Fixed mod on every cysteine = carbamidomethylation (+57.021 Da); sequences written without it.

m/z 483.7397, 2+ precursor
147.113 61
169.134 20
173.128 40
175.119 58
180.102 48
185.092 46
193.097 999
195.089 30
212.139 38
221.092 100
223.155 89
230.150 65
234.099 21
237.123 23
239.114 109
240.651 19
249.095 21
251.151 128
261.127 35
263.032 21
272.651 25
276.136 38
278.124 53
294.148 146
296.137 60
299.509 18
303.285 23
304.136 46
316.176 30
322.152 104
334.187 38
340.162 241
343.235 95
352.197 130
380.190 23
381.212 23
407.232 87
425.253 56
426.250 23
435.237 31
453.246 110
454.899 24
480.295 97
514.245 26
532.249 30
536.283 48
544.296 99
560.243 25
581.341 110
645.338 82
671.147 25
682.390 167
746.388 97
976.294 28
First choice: GYTTHLM[Oxidation]K (secure)
PTMs: oxidation on M7
Theoretical neutral mass: 965.4641 Da
Matched intensity: 79%
Protein match: 40S ribosomal protein S17 (MMYC01_209231, A0A175VUW6)
Protein positions: 52-59
Taxon: Madurella mycetomatis
Observed mass: 965.465 Da
Peaks accounted for: 193.097 is a(2)+, 340.162 is int. TTH, 682.390 is y(6)-CH4SO+, 294.148 is y(2)+, 352.197 is int. THL, 251.151 is int. HL, 453.246 is int. TTHL, 581.341 is y(5)-CH4SO+, 239.114 is int. TH, 322.152 is int. TTH-H2O, 221.092 is b(2)+, 544.296 is y(4)+, 746.388 is y(6)+, 480.295 is y(4)-CH4SO+, 343.235 is y(3)-CH4SO+, 223.155 is int. HL-CO, 407.232 is y(3)+, 645.338 is y(5)+, 230.150 is y(2)-CH4SO+, 147.113 is y(1)+, 334.187 is int. THL-H2O, 276.136 is y(2)-H2O+, 261.127 is int. LM[Oxidation], 532.249 is a(5)+, 560.243 is b(5)+, 272.651 is y(4)++, 240.651 is y(4)-CH4SO++

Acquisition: The sample comes from Madurella mycetomatis. Experimental condition: strain: MM55; material: mycelia; treatment: iron limitation; time: 7 days; medium: iron-deplete yeast nitrogen base with glucose and glutamine, pH 6.5; extract: SDS lysate, FASP tryptic digest. The proteins had been digested by trypsin. Instrument: Q Exactive (fragmentation by HCD).